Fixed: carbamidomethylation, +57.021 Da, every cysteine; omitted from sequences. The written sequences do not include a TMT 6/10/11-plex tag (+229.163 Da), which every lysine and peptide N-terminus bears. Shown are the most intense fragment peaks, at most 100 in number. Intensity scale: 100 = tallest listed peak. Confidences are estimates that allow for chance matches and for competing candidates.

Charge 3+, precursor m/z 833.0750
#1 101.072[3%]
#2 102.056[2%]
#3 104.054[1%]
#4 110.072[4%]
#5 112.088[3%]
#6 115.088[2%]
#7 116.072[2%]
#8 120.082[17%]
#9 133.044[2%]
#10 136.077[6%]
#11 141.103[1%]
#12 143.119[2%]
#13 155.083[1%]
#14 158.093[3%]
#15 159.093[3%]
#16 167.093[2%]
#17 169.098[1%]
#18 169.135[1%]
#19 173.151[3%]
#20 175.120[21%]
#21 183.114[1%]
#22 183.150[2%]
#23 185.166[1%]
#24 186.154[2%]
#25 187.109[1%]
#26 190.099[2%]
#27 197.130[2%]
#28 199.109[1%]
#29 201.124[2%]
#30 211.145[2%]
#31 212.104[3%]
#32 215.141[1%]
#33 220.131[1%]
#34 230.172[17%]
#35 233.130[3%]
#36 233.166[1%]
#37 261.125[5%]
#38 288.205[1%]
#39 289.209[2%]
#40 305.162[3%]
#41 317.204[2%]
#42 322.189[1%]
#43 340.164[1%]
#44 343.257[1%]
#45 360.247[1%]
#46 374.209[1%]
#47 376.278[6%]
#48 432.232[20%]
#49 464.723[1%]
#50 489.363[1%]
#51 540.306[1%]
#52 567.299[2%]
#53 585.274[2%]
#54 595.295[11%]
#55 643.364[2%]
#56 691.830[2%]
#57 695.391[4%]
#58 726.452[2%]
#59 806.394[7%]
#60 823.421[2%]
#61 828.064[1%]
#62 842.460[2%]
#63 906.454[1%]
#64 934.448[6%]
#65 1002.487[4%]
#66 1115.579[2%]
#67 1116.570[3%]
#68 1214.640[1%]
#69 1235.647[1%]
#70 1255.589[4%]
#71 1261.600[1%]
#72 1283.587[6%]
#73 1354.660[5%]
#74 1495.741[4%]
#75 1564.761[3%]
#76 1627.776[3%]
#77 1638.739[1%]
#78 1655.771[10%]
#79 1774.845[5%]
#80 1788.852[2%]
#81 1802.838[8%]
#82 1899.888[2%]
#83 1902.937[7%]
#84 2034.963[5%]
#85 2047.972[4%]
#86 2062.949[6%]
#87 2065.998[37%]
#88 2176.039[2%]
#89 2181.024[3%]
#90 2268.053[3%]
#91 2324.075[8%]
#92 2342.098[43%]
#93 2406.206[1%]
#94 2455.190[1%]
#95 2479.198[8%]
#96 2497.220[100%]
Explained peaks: nothing assigned
Peptide: unassigned

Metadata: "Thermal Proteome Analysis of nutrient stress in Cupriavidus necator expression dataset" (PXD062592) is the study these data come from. The sample analysed here came from Cupriavidus necator H16. Experimental condition: strain: H16; material: cells. For digestion, trypsin was used. Mass spectrometer: Q Exactive. These are deconvoluted peaks, so an ion of higher charge, the precursor included, can appear at its 1+ m/z.